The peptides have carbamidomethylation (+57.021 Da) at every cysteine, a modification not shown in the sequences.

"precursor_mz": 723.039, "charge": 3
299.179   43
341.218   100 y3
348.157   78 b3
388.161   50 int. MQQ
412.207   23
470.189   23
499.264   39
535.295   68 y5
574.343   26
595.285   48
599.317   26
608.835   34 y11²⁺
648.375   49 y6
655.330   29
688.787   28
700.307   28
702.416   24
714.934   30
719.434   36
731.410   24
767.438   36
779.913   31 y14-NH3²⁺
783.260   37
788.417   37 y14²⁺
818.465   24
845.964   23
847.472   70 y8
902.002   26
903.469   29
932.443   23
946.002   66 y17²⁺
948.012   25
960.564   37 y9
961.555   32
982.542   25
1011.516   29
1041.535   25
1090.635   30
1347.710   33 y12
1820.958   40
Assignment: FEAMLDLMQQLQALGHPPK
Confidence in the match: 0.99
Modified residues: none; Molecular formula: C97H155N25O27S2; Bonds covered: 10 of 18; From protein: Peroxisomal biogenesis factor 19 (Pex19, Q8VCI5); Species: Mus musculus; Neutral mass: 2166.095 Da; Order taken from the database: F1-E2, M4-L5, D6-L7, Q12-A13, G15-H16, P17-K19

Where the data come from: The sample material stems from Mus musculus. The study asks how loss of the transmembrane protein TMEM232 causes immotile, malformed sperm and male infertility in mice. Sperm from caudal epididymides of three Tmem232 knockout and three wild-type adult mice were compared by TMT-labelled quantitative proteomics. Recorded for this sample: material: sperm from caudal epididymis; time: 8 weeks old; multiplexed genotypes: Tmem232 knockout and wild type. Digestion enzyme: trypsin. Instrument of acquisition: timsTOF Pro. Fragments with a clear isotope pattern were recalculated as singly charged ions.